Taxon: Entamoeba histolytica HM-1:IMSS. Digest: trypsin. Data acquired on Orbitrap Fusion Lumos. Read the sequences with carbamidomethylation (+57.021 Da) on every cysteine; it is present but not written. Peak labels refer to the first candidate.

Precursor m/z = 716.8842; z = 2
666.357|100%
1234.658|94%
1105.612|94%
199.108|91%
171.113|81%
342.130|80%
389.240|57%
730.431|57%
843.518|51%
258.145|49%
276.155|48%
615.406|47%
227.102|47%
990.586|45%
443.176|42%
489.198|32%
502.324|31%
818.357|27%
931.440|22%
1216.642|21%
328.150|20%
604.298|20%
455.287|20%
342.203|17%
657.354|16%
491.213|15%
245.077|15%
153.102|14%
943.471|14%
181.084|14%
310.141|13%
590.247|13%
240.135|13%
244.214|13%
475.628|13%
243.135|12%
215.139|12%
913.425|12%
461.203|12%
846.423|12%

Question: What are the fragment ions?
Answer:
y2+ +EK	276.155
y3+ +L	389.240
y4+ +L	502.324
y5+ +L	615.406
y6+ +D	730.431
y7+ +I	843.518
y8+ +F	990.586
y9+ +D	1105.612
y10+ +E	1234.658
y11++ +P	666.357
b2+ +TP	199.108
b3+ +E	328.150
b4+ +D	443.176
b5+ +F	590.247
b7+ +ID	818.357
b8+ +L	931.440
y2-H2O+	258.145
y10-H2O+	1216.642
y11-H2O++	657.354
b3-H2O+	310.141
b8-H2O+	913.425
a2+	171.113
LE-CO internal	215.139
PE internal	227.102
LE internal	243.135
ED internal	245.077
PED internal	342.130
IDL internal	342.203
IDLL internal	455.287
PEDF internal	489.198
DFID internal	491.213

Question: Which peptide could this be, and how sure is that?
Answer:
#1 TPEDFIDLLLEK (0.99)

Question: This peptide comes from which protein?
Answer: Centromeric protein E, putative (EHI_183120, C4LV85), residues 394 to 405.